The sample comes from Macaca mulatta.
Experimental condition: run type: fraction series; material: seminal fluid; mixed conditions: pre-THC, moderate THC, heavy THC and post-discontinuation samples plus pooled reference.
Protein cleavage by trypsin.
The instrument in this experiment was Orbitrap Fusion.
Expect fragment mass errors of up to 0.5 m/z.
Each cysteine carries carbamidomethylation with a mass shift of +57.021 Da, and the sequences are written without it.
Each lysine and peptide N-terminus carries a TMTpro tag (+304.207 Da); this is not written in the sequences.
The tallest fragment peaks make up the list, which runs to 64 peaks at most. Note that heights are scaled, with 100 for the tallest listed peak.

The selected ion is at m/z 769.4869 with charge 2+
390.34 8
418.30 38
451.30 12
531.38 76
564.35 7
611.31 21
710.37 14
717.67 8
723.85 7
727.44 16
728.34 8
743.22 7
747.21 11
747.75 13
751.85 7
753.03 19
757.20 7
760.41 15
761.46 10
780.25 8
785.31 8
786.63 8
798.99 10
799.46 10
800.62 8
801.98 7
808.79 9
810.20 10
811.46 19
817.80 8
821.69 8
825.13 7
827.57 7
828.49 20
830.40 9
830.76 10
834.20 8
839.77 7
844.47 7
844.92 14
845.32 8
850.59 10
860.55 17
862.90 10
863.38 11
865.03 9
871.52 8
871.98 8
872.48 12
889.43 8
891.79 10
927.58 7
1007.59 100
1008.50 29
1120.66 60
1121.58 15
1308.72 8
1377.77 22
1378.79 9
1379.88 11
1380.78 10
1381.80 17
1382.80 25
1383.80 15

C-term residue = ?
K, lysine.

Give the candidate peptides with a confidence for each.
ILPVTVCK - 99%

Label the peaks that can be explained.
390.34 a1, 418.30 b1, 451.30 y1, 531.38 b2, 611.31 y2, 710.37 y3, 727.44 b4, 728.34 b4 iso1, 760.41 precursor-H2O^2, 811.46 y4, 828.49 b5, 927.58 b6, 1007.59 y6, 1008.50 y6 iso1, 1120.66 y7, 1121.58 y7 iso1

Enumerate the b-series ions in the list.
b1, b2, b4, b5 and b6.